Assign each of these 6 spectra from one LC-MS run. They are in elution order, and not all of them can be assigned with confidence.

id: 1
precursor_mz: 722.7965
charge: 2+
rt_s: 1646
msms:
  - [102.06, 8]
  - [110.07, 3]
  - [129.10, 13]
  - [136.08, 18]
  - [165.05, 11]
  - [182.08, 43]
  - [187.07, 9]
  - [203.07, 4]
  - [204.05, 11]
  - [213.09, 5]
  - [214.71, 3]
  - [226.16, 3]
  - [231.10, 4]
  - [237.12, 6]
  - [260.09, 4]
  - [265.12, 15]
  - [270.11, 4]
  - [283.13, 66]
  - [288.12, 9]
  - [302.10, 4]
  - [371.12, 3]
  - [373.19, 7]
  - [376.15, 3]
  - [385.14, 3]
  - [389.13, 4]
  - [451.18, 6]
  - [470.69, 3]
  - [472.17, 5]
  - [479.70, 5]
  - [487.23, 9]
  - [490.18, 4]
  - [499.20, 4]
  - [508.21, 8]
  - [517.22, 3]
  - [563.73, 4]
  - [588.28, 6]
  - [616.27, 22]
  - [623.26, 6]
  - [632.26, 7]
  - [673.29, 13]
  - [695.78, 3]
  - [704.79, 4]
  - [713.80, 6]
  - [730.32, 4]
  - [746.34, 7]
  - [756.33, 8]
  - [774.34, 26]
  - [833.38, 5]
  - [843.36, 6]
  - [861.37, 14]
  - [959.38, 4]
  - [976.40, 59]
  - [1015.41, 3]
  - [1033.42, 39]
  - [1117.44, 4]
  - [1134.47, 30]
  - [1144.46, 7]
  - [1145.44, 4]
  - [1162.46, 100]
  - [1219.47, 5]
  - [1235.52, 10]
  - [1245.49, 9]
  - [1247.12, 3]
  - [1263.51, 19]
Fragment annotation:
m/z 102.06: E immonium
m/z 136.08: Y immonium
m/z 182.08: y1+
m/z 187.07: EG internal
m/z 203.07: SD internal
m/z 213.09: ET-H2O internal
m/z 231.10: ET internal
m/z 260.09: SDG internal
m/z 265.12: y2-H2O+
m/z 270.11: EGT-H2O internal
m/z 283.13: y2+
m/z 288.12: EGT internal
m/z 302.10: DGE internal
m/z 373.19: b3+
m/z 389.13: SDGE internal
m/z 451.18: y4-H2O+
m/z 479.70: b9-H2O++
m/z 487.23: b4+
m/z 508.21: b10-H2O++
m/z 517.22: b10++
m/z 588.28: a5+
m/z 616.27: b5+
m/z 623.26: b12-H2O++
m/z 632.26: b12++
m/z 673.29: b6+
m/z 713.80: precursor-H2O++
m/z 746.34: a7+
m/z 756.33: b7-H2O+
m/z 774.34: b7+
m/z 833.38: a8+
m/z 843.36: b8-H2O+
m/z 861.37: b8+
m/z 959.38: b9-NH3+
m/z 976.40: b9+
m/z 1015.41: b10-H2O+
m/z 1033.42: b10+
m/z 1134.47: a11+
m/z 1144.46: b11-H2O+
m/z 1145.44: b11-NH3+
m/z 1162.46: b11+
m/z 1235.52: a12+
m/z 1263.51: b12+
Proposed peptide: RSENEGTSDGETY
Assignment confidence: 99%
Share of listed intensity explained: 85%
Organism: Homo sapiens

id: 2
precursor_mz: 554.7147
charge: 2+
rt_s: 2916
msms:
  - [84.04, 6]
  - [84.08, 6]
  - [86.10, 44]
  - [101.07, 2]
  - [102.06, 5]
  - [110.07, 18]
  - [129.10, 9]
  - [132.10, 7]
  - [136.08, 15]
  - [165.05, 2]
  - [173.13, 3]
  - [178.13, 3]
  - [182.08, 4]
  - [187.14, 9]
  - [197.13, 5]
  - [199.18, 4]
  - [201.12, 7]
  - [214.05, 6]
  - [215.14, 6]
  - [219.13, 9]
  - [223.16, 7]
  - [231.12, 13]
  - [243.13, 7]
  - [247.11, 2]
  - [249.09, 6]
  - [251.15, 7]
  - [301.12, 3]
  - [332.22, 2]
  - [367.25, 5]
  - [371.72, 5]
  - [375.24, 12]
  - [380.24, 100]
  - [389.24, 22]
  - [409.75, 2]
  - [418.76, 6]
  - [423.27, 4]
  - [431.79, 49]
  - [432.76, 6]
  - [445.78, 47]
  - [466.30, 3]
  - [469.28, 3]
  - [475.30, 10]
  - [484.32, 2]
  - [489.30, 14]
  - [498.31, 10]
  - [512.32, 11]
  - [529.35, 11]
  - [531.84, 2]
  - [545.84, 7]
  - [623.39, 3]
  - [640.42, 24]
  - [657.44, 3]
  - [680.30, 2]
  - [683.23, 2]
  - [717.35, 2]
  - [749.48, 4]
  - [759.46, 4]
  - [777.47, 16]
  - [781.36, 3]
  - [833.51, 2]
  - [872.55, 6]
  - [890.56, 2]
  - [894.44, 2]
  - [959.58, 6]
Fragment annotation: no assignments
Proposed peptide: unknown
Seems to contain ions of: RLLEKHISL, charge 2, m/z 554.85; its peaks: y1+ 132.10, y2+ 219.13, y3+ 332.22, y4+ 469.28, b4+ 512.32, b5+ 640.42, b6+ 777.47, b7+ 890.56

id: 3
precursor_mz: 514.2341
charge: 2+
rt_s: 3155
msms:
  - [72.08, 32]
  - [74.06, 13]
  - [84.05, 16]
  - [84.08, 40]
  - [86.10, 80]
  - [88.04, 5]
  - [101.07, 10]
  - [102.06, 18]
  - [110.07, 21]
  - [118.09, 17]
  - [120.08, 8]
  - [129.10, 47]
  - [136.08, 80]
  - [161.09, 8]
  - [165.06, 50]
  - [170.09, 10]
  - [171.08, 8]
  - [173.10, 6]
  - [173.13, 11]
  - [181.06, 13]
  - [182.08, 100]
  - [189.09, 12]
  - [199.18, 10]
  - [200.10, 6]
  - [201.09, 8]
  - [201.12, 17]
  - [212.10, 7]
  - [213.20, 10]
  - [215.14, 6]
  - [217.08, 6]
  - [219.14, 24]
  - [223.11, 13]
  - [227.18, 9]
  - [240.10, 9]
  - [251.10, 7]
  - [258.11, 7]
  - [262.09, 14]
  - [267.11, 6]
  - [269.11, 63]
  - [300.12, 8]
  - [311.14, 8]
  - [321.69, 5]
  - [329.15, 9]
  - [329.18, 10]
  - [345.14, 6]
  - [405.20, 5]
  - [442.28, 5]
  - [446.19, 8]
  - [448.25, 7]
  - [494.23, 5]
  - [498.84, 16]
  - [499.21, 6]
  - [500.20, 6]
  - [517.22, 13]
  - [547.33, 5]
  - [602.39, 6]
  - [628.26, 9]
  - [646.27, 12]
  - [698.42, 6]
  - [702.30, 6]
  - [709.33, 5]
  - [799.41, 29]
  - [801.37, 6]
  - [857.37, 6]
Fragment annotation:
m/z 74.06: a1+
m/z 84.05: E-H2O immonium
m/z 86.10: L/I immonium
m/z 101.07: Q immonium
m/z 102.06: E immonium
m/z 136.08: Y immonium
m/z 161.09: a2+
m/z 171.08: b2-H2O+
m/z 173.13: LS-CO internal
m/z 182.08: y1+
m/z 189.09: b2+
m/z 200.10: QA internal
m/z 201.09: AE internal
m/z 201.12: LS internal
m/z 217.08: SE internal
m/z 240.10: EQ-H2O internal
m/z 251.10: y2-H2O+
m/z 258.11: EQ internal
m/z 269.11: y2+
m/z 300.12: b3-H2O+
m/z 311.14: EQA-H2O internal
m/z 329.15: EQA internal
m/z 345.14: SEQ internal
m/z 446.19: b4+
m/z 499.21: b5-H2O+
m/z 500.20: b5-NH3+
m/z 517.22: b5+
m/z 628.26: b6-H2O+
m/z 646.27: b6+
Proposed peptide: TSEQAELSY
Assignment confidence: 98%
Share of listed intensity explained: 54%
Organism: Homo sapiens

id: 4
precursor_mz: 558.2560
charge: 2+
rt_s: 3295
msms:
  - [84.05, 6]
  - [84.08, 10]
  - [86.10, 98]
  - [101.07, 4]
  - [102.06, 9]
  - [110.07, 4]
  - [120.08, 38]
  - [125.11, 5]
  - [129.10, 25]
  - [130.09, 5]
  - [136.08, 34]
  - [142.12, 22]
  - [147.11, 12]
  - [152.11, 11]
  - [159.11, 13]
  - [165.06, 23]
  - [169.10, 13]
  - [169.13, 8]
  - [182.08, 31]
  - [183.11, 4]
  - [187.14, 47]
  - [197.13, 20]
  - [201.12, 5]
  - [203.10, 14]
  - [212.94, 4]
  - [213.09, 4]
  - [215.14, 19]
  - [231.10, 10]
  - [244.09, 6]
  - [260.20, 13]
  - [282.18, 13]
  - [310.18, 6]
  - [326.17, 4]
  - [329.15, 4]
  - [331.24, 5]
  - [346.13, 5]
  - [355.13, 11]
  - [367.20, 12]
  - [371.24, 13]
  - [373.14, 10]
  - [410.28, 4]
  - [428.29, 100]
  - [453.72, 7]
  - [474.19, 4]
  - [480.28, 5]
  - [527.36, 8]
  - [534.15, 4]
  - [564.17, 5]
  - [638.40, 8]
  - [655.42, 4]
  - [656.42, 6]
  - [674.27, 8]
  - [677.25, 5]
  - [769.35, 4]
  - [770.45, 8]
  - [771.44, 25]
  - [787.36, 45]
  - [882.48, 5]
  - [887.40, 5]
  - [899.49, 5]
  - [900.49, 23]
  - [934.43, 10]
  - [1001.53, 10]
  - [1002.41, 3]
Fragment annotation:
m/z 84.05: E-H2O immonium
m/z 86.10: L/I immonium
m/z 102.06: E immonium
m/z 120.08: F immonium
m/z 136.08: Y immonium
m/z 182.08: y1+
m/z 201.12: a2+
m/z 329.15: y2+
m/z 346.13: ETD internal
m/z 674.27: y5+
m/z 769.35: b7-H2O+
m/z 787.36: b7+
m/z 887.40: y7+
m/z 934.43: b8+
Proposed peptide: LDGRETDFY
Assignment confidence: 90%
Share of listed intensity explained: 33%
Organism: Homo sapiens
Probably co-isolated: LTEDQVPALK, charge 2, m/z 557.31; its peaks: y1+ 147.11, b2+ 215.14, y2+ 260.20, y3+ 331.24, y4+ 428.29, y5+ 527.36, y6+ 655.42, y7+ 770.45, y8+ 899.49

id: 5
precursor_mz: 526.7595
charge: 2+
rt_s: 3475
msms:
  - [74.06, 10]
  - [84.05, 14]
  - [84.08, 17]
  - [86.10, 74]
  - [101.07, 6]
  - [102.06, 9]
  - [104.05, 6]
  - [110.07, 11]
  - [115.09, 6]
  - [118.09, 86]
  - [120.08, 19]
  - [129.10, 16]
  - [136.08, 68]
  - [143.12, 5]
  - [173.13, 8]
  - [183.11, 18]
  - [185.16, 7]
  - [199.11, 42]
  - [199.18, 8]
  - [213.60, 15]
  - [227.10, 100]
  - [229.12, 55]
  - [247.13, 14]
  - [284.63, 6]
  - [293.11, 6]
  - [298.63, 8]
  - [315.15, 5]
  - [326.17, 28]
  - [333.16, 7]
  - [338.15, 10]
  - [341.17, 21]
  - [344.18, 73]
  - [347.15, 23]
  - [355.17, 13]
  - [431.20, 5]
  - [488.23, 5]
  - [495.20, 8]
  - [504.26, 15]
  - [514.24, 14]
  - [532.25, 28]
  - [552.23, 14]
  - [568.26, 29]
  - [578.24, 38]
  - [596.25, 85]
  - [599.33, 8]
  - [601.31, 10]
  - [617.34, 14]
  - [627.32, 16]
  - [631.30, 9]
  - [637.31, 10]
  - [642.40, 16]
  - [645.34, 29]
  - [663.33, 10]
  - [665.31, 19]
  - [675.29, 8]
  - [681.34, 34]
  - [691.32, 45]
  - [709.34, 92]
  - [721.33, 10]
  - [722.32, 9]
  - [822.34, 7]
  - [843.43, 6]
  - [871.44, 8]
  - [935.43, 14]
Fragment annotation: no assignments
Proposed peptide: no reliable match

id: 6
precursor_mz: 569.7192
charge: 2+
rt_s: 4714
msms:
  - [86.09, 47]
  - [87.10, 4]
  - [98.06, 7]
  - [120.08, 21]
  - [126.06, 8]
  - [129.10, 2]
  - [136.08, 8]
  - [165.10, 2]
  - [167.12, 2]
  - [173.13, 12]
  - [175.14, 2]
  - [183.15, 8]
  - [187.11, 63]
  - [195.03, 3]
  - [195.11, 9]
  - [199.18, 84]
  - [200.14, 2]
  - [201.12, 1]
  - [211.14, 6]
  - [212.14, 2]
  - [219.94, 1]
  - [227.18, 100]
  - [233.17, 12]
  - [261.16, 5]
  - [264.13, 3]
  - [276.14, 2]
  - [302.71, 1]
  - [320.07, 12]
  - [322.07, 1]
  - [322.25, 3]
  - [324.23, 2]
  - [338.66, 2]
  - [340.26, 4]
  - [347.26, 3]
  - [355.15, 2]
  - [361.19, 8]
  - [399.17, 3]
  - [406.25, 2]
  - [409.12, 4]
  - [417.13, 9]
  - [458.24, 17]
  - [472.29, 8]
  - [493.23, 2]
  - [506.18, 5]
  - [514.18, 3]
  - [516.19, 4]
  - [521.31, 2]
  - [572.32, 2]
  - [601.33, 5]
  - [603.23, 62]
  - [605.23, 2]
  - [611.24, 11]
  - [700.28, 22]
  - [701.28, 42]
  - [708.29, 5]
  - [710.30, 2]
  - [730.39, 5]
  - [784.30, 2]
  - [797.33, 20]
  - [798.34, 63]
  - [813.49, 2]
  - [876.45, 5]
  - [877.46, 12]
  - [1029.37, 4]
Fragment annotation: no assignments
Proposed peptide: unassigned

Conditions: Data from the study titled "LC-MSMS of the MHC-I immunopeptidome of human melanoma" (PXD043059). The sample under study is from Homo sapiens. The peptides were analyzed without enzymatic digestion. The instrument was orbitrap.